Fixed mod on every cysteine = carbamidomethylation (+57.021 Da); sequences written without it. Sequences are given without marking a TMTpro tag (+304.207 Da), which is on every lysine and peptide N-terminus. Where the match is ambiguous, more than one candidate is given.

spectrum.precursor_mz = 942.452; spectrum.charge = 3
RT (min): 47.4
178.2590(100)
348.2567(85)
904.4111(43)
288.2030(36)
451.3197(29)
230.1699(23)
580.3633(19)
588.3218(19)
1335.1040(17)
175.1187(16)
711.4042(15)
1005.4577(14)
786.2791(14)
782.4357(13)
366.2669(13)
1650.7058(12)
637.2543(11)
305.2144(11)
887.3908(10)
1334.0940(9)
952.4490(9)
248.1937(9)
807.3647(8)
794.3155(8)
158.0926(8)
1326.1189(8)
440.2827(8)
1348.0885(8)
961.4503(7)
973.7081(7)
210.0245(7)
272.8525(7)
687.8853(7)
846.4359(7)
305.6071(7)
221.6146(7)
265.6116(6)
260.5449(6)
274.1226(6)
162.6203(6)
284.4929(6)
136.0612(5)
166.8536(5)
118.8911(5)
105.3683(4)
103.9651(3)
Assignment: YCKDINECETPGICMNGR, 0.90
Mods: only the fixed ones | Chemical formula: C104[13C]14H191N29[15N]4O38S4 | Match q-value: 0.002 | Measured neutral mass: 2824.334 Da | Order not fixed by the main ion series: Y1-D4, I5-E9, G12-I13, C14-G17
What each peak is: y1 (175.1187); y5 (637.2543); y7 (807.3647); y8 (904.4111); y9 (1005.4577); y14 (1650.7058); b4++ (588.3218); b17++ (1326.1189); y1-NH3 (158.0926); y8-NH3 (887.3908); b10-H2O++ (952.4490); a1 (440.2827); intact tag (305.2144)

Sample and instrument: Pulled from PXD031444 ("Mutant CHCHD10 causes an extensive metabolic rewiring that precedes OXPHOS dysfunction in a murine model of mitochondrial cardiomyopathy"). The sample originates from Mus musculus. Sample details: material: heart. Enzymatic digestion was performed using trypsin. Run on Orbitrap Fusion Lumos, fragmented with HCD.